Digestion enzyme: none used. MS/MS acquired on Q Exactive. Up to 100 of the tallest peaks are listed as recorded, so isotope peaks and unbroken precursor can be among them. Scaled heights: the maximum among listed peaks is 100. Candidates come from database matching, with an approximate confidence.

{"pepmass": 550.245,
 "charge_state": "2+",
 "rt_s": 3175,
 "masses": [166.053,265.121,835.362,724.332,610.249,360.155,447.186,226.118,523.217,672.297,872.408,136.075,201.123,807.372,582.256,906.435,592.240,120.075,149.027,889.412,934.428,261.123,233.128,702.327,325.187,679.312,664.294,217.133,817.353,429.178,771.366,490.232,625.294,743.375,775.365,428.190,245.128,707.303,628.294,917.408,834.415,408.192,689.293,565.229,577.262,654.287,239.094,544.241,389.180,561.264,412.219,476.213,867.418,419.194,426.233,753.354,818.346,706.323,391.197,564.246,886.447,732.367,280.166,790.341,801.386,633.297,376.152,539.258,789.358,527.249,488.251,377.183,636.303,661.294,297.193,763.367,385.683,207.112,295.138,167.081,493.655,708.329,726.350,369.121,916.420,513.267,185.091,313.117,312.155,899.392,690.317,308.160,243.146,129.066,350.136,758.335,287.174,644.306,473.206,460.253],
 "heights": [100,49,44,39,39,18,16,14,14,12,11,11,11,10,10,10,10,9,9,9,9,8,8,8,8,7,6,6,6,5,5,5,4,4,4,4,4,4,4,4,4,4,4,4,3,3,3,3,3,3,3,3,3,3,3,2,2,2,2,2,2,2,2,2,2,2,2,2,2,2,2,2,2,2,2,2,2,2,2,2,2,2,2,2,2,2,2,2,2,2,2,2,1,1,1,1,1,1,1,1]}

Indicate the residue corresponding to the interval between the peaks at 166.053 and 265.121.
Taking the difference yields 99.068, in agreement with valine (V), residue mass 99.068.

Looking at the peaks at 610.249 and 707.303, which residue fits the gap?
The gap equals 97.054 and corresponds to proline (P), which has a residue mass of 97.053.

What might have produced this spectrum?
YPFDSPQVM[Oxidation]
Estimated probability: 0.95

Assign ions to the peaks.
y1	166.053
y2	265.121
y4	490.232
y5	577.262
b2	261.123
b3	408.192
b4	523.217
b5	610.249
b6	707.303
b7	835.362
b8	934.428
y2-CH4SO	201.123
y3-NH3	376.152
y4-CH4SO	426.233
y4-NH3	473.206
y5-CH4SO	513.267
y6-CH4SO	628.294
y7-CH4SO	775.365
y8-CH4SO	872.408
b5-H2O	592.240
b6-H2O	689.293
b7-H2O	817.353
b8-H2O	916.420
b8-NH3	917.408
a2	233.128
a5	582.256
a6	679.312
a8	906.435
internal SP-H2O	167.081
internal SP	185.091
internal PF-CO	217.133
internal PQ	226.118
internal PF	245.128
internal PQV	325.187
internal FDS	350.136
internal PFD	360.155
internal SPQV	412.219
internal PFDS	447.186
internal PFDSP	544.241
internal PFDSPQ	672.297
Y immonium	136.075

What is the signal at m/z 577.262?
The ion observed at m/z 577.262 is y5. It represents the last 5 residues (SPQVM), charge 1+.

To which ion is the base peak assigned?
The ion at m/z 166.053 is y1, corresponding to the last residue (M), charge 1+.

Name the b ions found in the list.
b2, b3, b4, b5, b6, b7 and b8.